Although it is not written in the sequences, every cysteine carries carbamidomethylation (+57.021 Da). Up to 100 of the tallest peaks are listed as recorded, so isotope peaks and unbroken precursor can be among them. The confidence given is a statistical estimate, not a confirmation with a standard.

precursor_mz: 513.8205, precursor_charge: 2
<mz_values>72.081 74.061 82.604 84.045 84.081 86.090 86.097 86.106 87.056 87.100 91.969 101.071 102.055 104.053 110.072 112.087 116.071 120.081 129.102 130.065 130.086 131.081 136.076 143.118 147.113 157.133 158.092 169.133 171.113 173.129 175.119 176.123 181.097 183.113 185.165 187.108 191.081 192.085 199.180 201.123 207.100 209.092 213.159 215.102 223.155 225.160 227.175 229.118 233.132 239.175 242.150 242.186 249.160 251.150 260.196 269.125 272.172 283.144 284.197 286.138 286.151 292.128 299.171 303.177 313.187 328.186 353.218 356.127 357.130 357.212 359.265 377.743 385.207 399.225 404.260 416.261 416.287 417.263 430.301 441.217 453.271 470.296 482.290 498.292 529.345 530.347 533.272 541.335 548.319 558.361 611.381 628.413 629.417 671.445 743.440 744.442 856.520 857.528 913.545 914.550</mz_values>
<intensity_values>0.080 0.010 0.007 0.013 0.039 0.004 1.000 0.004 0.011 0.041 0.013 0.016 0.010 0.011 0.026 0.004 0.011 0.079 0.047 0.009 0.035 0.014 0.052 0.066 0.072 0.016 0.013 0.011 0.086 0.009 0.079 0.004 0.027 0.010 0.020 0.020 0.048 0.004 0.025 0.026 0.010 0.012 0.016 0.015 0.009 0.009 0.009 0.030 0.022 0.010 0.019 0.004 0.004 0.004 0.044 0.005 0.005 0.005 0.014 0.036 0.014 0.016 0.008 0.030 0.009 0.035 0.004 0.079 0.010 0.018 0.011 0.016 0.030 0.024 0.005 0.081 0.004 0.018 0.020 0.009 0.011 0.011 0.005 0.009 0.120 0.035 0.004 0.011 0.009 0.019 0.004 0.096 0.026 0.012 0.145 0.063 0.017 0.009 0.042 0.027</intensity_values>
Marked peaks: [(175.119, "y1"), (303.177, "y2"), (416.261, "y3"), (529.345, "y4"), (628.413, "y5"), (743.440, "y6"), (856.520, "y7"), (913.545, "y8"), (171.113, "b2"), (284.197, "b3"), (399.225, "b4"), (498.292, "b5"), (611.381, "b6"), (158.092, "y1-NH3"), (286.151, "y2-NH3"), (143.118, "a2"), (470.296, "a5"), (185.165, "internal VI-CO"), (187.108, "internal DV-CO"), (199.180, "internal IL-CO"), (201.123, "internal ID-CO"), (213.159, "internal VI"), (215.102, "internal DV"), (227.175, "internal IL"), (229.118, "internal ID"), (242.150, "internal LQ"), (286.138, "internal GID"), (328.186, "internal IDV"), (385.207, "internal GIDV"), (72.081, "Imm-V"), (84.045, "Imm-Q-NH3"), (86.097, "Imm-L/I"), (101.071, "Imm-Q"), (112.087, "Imm-R-NH3"), (87.100, "Imm-L/I iso1"), (176.123, "y1 iso1"), (417.263, "y3 iso1"), (530.347, "y4 iso1"), (629.417, "y5 iso1"), (744.442, "y6 iso1"), (857.528, "y7 iso1"), (914.550, "y8 iso1")]
What it could be:
- LGIDVILQR 99%
Mods: none | Elemental formula: C46H83N13O13 | Calculated monoisotopic mass: 1025.6233 Da | Explained intensity: 71% | Cleavages seen: 8 of 8 | Observed mass: 1025.626 Da | Order taken from the database: none

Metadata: Proteins were subjected to digestion with trypsin. Setup: Q Exactive, HCD.